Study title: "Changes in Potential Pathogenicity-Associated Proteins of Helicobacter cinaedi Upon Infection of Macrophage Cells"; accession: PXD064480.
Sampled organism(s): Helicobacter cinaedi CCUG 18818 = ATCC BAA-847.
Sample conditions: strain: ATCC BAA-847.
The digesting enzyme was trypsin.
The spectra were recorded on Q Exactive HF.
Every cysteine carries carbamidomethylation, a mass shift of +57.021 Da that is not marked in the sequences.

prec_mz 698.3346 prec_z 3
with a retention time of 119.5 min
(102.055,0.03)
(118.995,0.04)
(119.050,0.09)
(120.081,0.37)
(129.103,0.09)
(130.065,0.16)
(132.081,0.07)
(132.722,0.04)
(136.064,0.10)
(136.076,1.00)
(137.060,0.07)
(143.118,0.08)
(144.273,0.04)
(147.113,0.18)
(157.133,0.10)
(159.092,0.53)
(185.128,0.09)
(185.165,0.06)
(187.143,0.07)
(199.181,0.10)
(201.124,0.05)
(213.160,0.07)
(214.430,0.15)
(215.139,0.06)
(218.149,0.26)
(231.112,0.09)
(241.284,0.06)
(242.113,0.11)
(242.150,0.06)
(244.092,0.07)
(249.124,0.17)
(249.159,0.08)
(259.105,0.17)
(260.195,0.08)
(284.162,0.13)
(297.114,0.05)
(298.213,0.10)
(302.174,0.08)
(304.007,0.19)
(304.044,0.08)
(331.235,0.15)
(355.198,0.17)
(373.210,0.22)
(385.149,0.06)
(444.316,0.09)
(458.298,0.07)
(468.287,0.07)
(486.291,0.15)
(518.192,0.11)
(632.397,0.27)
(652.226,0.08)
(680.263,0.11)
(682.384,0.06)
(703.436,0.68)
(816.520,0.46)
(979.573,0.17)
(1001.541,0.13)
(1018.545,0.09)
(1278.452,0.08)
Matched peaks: {"y1": 147.113, "y2": 218.149, "y3": 331.235, "y4": 444.316, "y6": 632.397, "y7": 703.436, "y8": 816.520, "y9": 979.573, "y1-H2O": 129.103, "y2-NH3": 201.124, "b2-H2O": 259.105, "b5-NH3": 518.192, "b6-H2O": 680.263, "a1": 102.055, "a2": 249.124, "int IA-CO": 157.133, "int IA": 185.128, "int TL-CO": 187.143, "int TL": 215.139, "int LIA": 298.213, "int IAST": 373.210, "imm. F": 120.081, "imm. Y": 136.076, "imm. W": 159.092}
Likeliest peptide: EFSGNYDDWYIASTLIAK
Confidence: fairly high
Theoretical neutral mass: 2091.9789 Da
Precursor mass error: +1.4 ppm
Cleavages seen: 8 of 17
Observed mass: 2091.982 Da
Order not fixed by the main ion series: E1-W9, S13-T14